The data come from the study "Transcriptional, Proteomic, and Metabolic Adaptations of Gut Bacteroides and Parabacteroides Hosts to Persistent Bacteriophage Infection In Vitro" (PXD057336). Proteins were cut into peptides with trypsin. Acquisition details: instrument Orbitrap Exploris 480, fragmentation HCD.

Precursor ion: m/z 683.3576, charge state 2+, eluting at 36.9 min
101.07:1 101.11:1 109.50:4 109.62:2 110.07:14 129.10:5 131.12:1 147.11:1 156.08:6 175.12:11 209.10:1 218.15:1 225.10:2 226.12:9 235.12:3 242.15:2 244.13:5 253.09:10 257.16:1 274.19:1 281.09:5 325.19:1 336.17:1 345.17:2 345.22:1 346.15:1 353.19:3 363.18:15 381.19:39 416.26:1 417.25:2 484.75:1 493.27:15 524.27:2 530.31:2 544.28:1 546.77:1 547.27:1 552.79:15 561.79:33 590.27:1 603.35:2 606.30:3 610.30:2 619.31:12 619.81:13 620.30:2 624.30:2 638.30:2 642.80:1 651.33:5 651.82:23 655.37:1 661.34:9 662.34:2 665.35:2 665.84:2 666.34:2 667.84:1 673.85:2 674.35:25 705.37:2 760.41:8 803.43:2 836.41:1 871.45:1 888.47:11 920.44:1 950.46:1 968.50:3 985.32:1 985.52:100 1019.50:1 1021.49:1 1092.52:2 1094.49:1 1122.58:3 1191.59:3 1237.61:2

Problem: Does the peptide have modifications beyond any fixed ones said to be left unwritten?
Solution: No.

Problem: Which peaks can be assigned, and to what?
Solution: 175.12 -> y1; 274.19 -> y2; 345.22 -> y3; 416.26 -> y4; 530.31 -> y5; 661.34 -> y6; 760.41 -> y7; 888.47 -> y8; 985.52 -> y9; 493.27 -> y9(2+); 1122.58 -> y10; 561.79 -> y10(2+); 1237.61 -> y11; 619.31 -> y11(2+); 244.13 -> b2; 381.19 -> b3; 606.30 -> b5; 705.37 -> b6; 836.41 -> b7; 1021.49 -> b9; 1092.52 -> b10; 1191.59 -> b11; 257.16 -> y2-NH3; 871.45 -> y8-NH3; 968.50 -> y9-NH3; 484.75 -> y9-NH3(2+); 610.30 -> y11-H2O(2+); 226.12 -> b2-H2O; 363.18 -> b3-H2O; 101.11 -> a1; 674.35 -> p-H2O(2+); 225.10 -> internal-DH-CO; 235.12 -> internal-HP; 242.15 -> internal-AAV; 253.09 -> internal-DH; 325.19 -> internal-PQV; 101.07 -> Imm-Q; 110.07 -> Imm-H; 619.81 -> y11(2+) 13C

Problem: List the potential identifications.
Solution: KDHPQVMNAAVR
Estimated confidence: 99%
Next best: none

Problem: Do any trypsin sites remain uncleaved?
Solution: The sequence shows 1: after K1.

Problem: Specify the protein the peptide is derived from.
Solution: V-type ATP synthase subunit B (BT_1298, Q8A876, Bacteroides thetaiotaomicron), residues 350 to 361; the same sequence is also encoded elsewhere (other genes: 9).